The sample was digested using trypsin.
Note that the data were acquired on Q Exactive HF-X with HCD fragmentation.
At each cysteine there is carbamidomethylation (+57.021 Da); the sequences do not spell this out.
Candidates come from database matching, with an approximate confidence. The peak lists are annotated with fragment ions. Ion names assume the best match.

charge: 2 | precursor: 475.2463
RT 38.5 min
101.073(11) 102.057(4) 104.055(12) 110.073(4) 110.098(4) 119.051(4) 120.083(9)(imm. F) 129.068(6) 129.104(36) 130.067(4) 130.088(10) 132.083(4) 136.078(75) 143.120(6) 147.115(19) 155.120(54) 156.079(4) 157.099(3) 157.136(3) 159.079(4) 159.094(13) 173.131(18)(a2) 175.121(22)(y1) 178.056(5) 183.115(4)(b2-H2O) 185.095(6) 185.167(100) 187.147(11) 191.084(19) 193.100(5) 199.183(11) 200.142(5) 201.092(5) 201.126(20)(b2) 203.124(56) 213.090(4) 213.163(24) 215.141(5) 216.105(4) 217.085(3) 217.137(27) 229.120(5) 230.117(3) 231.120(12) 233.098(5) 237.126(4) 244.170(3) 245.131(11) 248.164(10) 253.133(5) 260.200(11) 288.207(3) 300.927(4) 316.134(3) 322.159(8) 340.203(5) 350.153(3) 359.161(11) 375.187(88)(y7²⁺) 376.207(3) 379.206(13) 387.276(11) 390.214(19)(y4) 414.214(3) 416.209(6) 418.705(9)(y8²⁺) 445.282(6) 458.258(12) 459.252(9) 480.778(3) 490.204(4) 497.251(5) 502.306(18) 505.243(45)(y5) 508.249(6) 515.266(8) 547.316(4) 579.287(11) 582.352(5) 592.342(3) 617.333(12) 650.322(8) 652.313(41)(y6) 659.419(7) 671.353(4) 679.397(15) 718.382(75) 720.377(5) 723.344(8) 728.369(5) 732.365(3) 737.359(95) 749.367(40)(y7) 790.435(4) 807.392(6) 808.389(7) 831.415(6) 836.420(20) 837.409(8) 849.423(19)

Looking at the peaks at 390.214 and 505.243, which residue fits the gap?
They sit 115.029 apart, and that matches aspartate (D) (residue mass 115.027).

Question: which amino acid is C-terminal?
R = arginine.

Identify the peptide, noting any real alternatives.
ISPFDSAGR
Match probability: 0.99
Competing matches: none
Probable co-eluting peptide: VMTDDVIR, 2+, precursor 474.75. Ions: b2 at 231.120, y2 at 288.207, y3 at 387.276, y4 at 502.306, y5 at 617.333, y6 at 718.382, y7 at 849.423